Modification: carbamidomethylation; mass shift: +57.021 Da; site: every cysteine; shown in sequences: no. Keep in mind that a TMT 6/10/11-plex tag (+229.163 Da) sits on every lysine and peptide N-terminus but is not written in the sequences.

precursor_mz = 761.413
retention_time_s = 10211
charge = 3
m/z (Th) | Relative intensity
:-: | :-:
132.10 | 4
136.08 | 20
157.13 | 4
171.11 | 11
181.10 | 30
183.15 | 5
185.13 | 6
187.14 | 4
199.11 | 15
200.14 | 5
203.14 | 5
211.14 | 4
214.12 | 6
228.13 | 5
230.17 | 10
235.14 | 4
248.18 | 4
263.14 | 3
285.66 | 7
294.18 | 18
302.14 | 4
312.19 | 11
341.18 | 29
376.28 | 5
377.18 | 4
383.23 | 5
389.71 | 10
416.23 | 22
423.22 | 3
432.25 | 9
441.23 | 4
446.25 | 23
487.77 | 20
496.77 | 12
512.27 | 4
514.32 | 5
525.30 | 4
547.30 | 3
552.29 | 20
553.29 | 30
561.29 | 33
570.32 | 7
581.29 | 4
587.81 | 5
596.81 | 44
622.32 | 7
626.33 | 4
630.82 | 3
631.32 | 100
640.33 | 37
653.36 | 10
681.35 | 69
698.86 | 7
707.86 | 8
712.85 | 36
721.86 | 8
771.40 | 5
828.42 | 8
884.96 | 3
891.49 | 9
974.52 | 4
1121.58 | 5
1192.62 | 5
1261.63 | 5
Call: ADHQPLTEASYVNLPTIAL, probability 0.99
PTMs: only the fixed ones | Explained intensity: 90% | Cleavages seen: 15 of 18 | Termini: one end was not made by the enzyme
Fragment ions:
132.10: y1
203.14: y2
514.32: y5
416.23: b2
553.29: b3
681.35: b4
341.18: b4 2+
389.71: b5 2+
891.49: b6
446.25: b6 2+
496.77: b7 2+
1121.58: b8
561.29: b8 2+
1192.62: b9
596.81: b9 2+
640.33: b10 2+
721.86: b11 2+
771.40: b12 2+
828.42: b13 2+
884.96: b14 2+
185.13: y2-H2O
974.52: b7-H2O
487.77: b7-H2O 2+
552.29: b8-H2O 2+
587.81: b9-H2O 2+
1261.63: b10-H2O
631.32: b10-H2O 2+
712.85: b11-H2O 2+
525.30: a3
653.36: a4
171.11: internal PT-CO
181.10: internal PT-H2O
183.15: internal PL-CO
199.11: internal PT
200.14: internal NL-CO
211.14: internal PL
214.12: internal VN
228.13: internal NL
235.14: internal YV-CO
263.14: internal YV
294.18: internal PLT-H2O
302.14: internal TEA
312.19: internal PLT
377.18: internal YVN
383.23: internal PTIA
441.23: internal PLTE
512.27: internal PLTEA
136.08: immonium Y
230.17: cleaved tag

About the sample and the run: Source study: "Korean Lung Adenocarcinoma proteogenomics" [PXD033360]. This one is from Homo sapiens. The sample: material: lung tissue; clinical group: never-smoker lung adenocarcinoma without EGFR or ALK alteration; extract: tryptic peptides, high-pH reversed-phase fraction, global proteome; fraction: 12. Proteins were subjected to digestion with trypsin. Tandem mass spectra were obtained on Q Exactive by means of HCD fragmentation.